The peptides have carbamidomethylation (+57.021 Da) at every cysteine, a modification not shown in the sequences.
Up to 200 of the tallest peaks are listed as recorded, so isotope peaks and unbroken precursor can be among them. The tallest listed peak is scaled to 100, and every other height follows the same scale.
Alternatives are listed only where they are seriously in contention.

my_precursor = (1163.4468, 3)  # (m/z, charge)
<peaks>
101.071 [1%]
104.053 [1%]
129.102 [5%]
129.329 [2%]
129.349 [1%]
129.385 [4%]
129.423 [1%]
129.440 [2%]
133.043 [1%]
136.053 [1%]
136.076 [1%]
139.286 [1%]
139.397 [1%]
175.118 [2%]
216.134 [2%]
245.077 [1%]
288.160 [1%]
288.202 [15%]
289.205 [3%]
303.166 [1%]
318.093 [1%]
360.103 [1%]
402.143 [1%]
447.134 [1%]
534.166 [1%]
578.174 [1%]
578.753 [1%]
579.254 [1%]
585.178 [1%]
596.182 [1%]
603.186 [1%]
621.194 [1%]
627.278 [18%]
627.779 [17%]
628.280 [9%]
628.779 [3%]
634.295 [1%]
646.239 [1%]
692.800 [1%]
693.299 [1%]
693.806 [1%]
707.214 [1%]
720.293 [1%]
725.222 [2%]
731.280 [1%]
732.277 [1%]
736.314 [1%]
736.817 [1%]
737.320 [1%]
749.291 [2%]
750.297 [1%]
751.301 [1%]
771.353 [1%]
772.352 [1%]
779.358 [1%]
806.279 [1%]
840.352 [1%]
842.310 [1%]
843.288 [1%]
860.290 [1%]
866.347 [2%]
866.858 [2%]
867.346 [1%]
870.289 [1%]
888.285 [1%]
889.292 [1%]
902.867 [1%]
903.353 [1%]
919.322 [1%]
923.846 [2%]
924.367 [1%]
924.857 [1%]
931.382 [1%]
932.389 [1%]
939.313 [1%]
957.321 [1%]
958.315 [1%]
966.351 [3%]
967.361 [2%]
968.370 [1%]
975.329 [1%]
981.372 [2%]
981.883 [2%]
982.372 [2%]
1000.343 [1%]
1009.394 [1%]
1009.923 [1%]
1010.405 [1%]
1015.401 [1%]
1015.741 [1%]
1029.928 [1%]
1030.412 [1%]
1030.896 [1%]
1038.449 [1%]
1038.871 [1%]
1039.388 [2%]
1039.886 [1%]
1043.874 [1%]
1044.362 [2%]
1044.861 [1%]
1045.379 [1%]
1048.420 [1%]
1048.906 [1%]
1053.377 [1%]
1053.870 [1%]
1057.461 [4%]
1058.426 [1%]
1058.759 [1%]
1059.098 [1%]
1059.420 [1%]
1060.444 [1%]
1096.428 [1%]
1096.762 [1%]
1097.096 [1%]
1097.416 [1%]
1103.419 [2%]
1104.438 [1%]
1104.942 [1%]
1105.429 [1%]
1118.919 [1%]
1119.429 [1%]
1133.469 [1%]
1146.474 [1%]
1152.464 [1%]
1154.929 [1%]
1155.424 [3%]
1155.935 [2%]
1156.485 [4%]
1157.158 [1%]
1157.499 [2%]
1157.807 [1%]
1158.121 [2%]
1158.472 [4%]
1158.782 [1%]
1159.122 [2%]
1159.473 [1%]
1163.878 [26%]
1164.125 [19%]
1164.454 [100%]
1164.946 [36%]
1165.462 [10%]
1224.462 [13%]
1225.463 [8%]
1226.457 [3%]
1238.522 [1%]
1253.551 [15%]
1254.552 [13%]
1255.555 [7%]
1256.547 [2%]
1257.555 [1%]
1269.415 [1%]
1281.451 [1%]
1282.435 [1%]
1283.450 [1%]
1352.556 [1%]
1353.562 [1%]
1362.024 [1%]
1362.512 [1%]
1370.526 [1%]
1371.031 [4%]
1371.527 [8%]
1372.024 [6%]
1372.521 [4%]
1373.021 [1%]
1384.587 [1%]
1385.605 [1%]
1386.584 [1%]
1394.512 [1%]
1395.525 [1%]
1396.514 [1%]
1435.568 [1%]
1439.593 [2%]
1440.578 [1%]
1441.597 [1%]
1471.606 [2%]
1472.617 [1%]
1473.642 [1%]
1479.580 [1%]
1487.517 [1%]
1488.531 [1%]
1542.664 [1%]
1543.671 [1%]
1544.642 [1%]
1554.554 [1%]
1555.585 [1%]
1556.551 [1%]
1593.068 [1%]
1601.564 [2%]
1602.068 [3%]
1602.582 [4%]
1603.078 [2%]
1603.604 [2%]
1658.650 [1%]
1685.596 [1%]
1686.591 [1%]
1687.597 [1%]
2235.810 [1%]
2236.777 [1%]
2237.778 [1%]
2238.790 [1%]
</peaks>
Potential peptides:
1. SDDESSKPCCDLCMCTASMPPQCHCADIR (confidence 99%)
Modified residues: only the fixed ones
Molecular formula: C133H214N42O52S8
Bonds covered: 19 of 28
Neutral mass: 3487.319 Da
Peptide ends: one end was not made by the enzyme
Ion assignments: 101.071: imm Q, 104.053: imm M, 133.043: imm C(cam), 175.118: y1, 288.202: y2, 289.205: y2 iso1, 303.166: internal SSK, 318.093: b3, 360.103: internal DDE, 447.134: b4, 534.166: b5, 578.753: y9++, 579.254: y9++ iso1, 603.186: b6-H2O, 621.194: b6, 627.278: y10++, 627.779: y10++ iso1, 628.280: y10++ iso2, 628.779: y10++ iso3, 634.295: y5, 692.800: y11++, 693.299: y11++ iso1, 693.806: y11++ iso2, 731.280: b7-H2O, 732.277: b7-H2O iso1, 736.314: y12++, 736.817: y12++ iso1, 737.320: y12++ iso2, 749.291: b7, 750.297: b7 iso1, 751.301: b7 iso2, 771.353: y6, 772.352: y6 iso1, 843.288: b14++, 931.382: y7, 932.389: y7 iso1, 1000.343: b17-H2O++, 1039.388: y17-NH3++, 1039.886: y17-NH3++ iso1, 1043.874: b18-H2O++, 1044.362: b18-NH3++, 1044.861: b18-NH3++ iso1, 1104.438: y18++, 1104.942: y18++ iso1, 1156.485: y9, 1157.499: y9 iso1, 1253.551: y10, 1254.552: y10 iso1, 1255.555: y10 iso2, 1256.547: y10 iso3, 1370.526: y22++, 1384.587: y11, 1394.512: b12, 1395.525: b12 iso1, 1471.606: y12, 1472.617: y12 iso1, 1542.664: y13, 1543.671: y13 iso1, 1554.554: b13, 1685.596: b14, 1686.591: b14 iso1, 1687.597: b14 iso2

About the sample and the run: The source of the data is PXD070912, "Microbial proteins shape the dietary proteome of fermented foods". Protease: trypsin. Acquisition details: instrument Orbitrap Exploris 480, fragmentation HCD.